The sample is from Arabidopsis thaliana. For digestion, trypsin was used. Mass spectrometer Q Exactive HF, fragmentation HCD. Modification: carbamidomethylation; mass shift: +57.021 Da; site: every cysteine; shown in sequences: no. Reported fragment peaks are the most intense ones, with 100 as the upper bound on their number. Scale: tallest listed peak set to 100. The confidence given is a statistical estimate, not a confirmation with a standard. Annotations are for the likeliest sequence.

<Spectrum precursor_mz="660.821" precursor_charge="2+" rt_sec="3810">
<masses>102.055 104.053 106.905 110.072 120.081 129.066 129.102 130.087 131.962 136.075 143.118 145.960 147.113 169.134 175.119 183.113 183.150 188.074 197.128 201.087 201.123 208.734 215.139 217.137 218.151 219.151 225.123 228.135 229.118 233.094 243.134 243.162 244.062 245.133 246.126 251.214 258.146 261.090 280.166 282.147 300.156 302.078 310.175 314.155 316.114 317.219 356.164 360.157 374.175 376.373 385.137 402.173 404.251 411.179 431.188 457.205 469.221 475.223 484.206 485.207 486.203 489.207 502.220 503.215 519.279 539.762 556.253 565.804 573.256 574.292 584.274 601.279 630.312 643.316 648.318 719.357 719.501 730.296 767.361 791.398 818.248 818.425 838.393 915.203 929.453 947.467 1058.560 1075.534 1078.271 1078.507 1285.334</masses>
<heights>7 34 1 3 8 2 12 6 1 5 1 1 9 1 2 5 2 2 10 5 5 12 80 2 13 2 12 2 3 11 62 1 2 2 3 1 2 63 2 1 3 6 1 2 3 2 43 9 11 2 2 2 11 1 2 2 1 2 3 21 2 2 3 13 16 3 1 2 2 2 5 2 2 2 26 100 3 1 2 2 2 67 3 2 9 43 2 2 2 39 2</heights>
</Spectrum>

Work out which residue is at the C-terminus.
K, lysine.

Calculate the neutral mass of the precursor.
The m/z less the proton mass (1.00728), all multiplied by 2, is 1319.627 Da.

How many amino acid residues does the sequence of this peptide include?
It contains 12 residues.

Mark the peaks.
719.357 [y7], 215.139 [a2], 818.425 [y8], 261.090 [int. ME], 243.134 [b2], 947.467 [y9], 356.164 [b3-H2O], 1078.507 [y10], 104.053 [immonium M], 648.318 [y6], 485.207 [b4-H2O], 519.279 [y5], 218.151 [y2], 503.215 [b4], 129.102 [y1-H2O], 225.123 [b2-H2O], 233.094 [int. ME-CO], 374.175 [b3], 404.251 [y4], 360.157 [int. MEV], 929.453 [y9-H2O], 147.113 [y1], 102.055 [a1], 130.087 [y1-NH3], 584.274 [b5-H2O], 201.087 [int. AE], 201.123 [y2-NH3], 316.114 [int. AED], 229.118 [int. EV], 539.762 [y10++], 300.156 [int. EVA], 630.312 [y6-H2O], 317.219 [y3], 217.137 [int. LM-CO], 258.146 [int. SVA], 245.133 [int. LM], 475.223 [a4], 282.147 [int. EVA-H2O]

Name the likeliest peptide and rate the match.
ELMEVAEDSVAK, 99%

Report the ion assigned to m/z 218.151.
m/z 218.151 represents y2, namely the last 2 residues (AK), charge 1+.

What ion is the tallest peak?
What appears at m/z 719.357 is y7, namely the last 7 residues (AEDSVAK), charge 1+.

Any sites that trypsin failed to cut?
None.